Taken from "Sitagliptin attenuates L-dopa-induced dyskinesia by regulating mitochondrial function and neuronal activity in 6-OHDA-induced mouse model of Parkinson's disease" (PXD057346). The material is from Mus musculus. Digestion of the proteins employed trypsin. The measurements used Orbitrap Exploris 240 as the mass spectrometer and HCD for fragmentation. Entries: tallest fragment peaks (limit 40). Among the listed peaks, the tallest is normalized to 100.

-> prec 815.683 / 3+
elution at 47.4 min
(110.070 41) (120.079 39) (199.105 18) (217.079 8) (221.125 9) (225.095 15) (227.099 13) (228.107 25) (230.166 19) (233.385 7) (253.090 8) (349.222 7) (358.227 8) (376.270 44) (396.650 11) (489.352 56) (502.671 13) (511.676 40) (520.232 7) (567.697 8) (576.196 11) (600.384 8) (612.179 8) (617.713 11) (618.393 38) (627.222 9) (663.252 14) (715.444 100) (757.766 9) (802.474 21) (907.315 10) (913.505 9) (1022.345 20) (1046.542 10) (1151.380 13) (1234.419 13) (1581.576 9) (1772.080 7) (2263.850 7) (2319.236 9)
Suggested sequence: HSWHDEDDETFDESPELK[TMT6plex] (prob. 0.99)
PTMs: a TMT 6/10/11-plex tag on K18; Chemical formula: C103[13C]4H150N25[15N]O40; Calculated mass: 2444.0607 Da; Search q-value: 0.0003; From protein: Protein piccolo (Pclo, Q9QYX7); Location: 1562-1579; Species: Mus musculus; Stretches of unproven order: H1-S2, W3-D5, T10-F11
Ion assignments:
376.270,y1+
489.352,y2+
618.393,y3+
715.444,y4+
358.227,y4++
802.474,y5+
1046.542,y7+
225.095,b2+
663.252,b5+
396.650,b6++
907.315,b7+
1022.345,b8+
511.676,b8++
1151.380,b9+
576.196,b9++
757.766,b12++
600.384,y3-H2O+
349.222,y4-H2O++
913.505,y6-H2O+
502.671,b8-H2O++
1234.419,b10-H2O+
617.713,b10-H2O++
199.105,internal PE-CO
217.079,internal ES
227.099,internal PE
253.090,internal HD
110.070,immonium H
120.079,immonium F
230.166,intact tag